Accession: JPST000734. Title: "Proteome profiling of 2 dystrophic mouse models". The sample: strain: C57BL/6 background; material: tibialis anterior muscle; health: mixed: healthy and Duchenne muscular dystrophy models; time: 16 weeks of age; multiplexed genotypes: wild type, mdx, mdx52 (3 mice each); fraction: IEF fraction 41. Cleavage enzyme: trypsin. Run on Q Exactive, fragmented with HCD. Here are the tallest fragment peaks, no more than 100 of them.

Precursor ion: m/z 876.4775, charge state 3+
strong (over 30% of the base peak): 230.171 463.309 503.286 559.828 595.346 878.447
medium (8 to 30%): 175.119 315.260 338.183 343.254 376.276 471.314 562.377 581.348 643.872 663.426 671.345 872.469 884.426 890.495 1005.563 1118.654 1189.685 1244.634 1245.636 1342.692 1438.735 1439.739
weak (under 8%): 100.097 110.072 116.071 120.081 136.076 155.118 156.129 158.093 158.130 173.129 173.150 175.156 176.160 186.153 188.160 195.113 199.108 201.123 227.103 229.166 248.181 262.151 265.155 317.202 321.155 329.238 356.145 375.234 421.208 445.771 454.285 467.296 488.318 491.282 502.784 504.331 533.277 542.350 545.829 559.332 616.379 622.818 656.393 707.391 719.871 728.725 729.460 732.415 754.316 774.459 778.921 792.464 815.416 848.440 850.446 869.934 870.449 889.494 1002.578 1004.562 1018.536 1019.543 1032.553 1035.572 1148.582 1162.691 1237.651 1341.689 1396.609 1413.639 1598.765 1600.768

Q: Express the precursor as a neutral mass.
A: 2626.411 Da, obtained as 3 × (m/z − 1.00728).

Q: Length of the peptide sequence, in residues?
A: Its length is 19 residues.

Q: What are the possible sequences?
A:
1) [TMT6plex]-SSEK[TMT6plex]DLAPPPEEC[Carbamidomethyl]LQLISR: 99%

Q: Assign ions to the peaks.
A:
* 175.12 = y1
* 262.15 = y2
* 375.23 = y3
* 488.32 = y4
* 616.38 = y5
* 729.46 = y6
* 889.49 = y7
* 1018.54 = y8
* 1244.63 = y10
* 622.82 = y10^2
* 1341.69 = y11
* 671.35 = y11^2
* 1438.74 = y12
* 719.87 = y12^2
* 317.20 = b1
* 533.28 = b3
* 445.77 = b4^2
* 1005.56 = b5
* 503.29 = b5^2
* 1118.65 = b6
* 559.83 = b6^2
* 1189.69 = b7
* 595.35 = b7^2
* 643.87 = b8^2
* 158.09 = y1-17
* 872.47 = y7-17
* 732.42 = b10-17^2
* 356.15 = int PEE
* 421.21 = int PPPE
* 230.17 = tag ion
* 1019.54 = y8 M+1
* 1245.64 = y10 M+1
* 1342.69 = y11 M+1
* 1439.74 = y12 M+1

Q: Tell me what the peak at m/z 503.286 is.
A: At m/z 503.286: b5^2, corresponding to the first 5 residues (SSEKD), charge 2+.

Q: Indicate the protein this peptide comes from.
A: Nuclear pore complex protein Nup88 (Nup88, Q8CEC0), residues 555 to 573.

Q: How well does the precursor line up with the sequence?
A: The deviation from the calculated m/z of 876.4753 is +2.5 ppm.